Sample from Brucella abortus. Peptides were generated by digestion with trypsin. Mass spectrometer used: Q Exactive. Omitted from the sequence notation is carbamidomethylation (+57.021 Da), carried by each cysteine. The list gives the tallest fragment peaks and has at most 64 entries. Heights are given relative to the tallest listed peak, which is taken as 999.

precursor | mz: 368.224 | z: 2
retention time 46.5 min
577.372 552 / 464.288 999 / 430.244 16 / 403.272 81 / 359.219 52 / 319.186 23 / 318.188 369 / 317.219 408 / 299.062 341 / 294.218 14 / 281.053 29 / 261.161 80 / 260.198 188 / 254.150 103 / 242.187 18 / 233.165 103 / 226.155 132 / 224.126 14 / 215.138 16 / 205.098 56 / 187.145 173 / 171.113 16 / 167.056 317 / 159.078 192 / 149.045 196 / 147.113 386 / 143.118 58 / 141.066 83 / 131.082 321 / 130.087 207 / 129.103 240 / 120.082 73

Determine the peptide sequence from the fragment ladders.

The precursor appears at m/z 368.224 with charge 2+; its neutral mass is 734.433 Da.

y series, read from the C-terminus, beginning at water plus a proton (19.018):
y1 147.113: +128.095 = K
y2 260.198: +113.085 = L/I
y3 317.219: +57.021 = G
y4 464.288: +147.069 = F
y5 577.372: +113.084 = L/I
Last y -> MH+ (whole peptide): 158.07 = a gap consistent with A + S, or G + T

What the steps support is <158.07>LFGLK; they leave the rest open. Read L as L or I.

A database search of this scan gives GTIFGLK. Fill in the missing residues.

The gap of 158.07 is GT, calculated 158.069.
Its calculated mass is 734.433 Da, and the precursor gives 734.433.

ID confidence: 99%
Peaks accounted for: 147.11 (y1 +K) | 260.20 (y2 +L) | 317.22 (y3 +G) | 464.29 (y4 +F) | 577.37 (y5 +I) | 159.08 (b2 +GT) | 129.10 (y1-H2O) | 130.09 (y1-NH3) | 242.19 (y2-H2O) | 141.07 (b2-H2O) | 254.15 (b3-H2O) | 131.08 (a2) | 359.22 (precursor-H2O(2+)) | 143.12 (int GL-CO) | 171.11 (int GL) | 187.15 (int TI-CO) | 205.10 (int FG) | 215.14 (int TI) | 233.17 (int IF-CO) | 261.16 (int IF) | 120.08 (imm F)